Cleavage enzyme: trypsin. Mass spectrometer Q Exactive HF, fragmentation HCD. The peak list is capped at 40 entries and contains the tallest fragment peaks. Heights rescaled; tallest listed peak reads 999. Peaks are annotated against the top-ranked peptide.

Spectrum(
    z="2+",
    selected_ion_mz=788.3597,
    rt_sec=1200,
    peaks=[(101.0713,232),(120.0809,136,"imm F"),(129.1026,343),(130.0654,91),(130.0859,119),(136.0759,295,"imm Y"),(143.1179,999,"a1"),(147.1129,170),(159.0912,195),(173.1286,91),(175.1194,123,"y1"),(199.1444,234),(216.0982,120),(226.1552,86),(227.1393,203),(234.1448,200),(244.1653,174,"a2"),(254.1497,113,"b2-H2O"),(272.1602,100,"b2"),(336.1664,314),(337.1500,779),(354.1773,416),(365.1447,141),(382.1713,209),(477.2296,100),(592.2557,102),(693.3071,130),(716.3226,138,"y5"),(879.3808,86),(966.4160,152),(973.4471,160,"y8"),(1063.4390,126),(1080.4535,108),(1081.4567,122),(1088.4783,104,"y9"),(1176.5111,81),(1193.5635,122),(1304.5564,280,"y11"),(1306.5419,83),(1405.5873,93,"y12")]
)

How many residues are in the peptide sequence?
Its length is 13 residues.

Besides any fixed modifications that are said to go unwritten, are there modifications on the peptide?
Yes - carbamidomethylation on the N-terminus and carbamidomethylation on C11.

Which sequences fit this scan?
(+57.02)-LTSEDSAVYFC(+57.02)AR (confidence 0.85)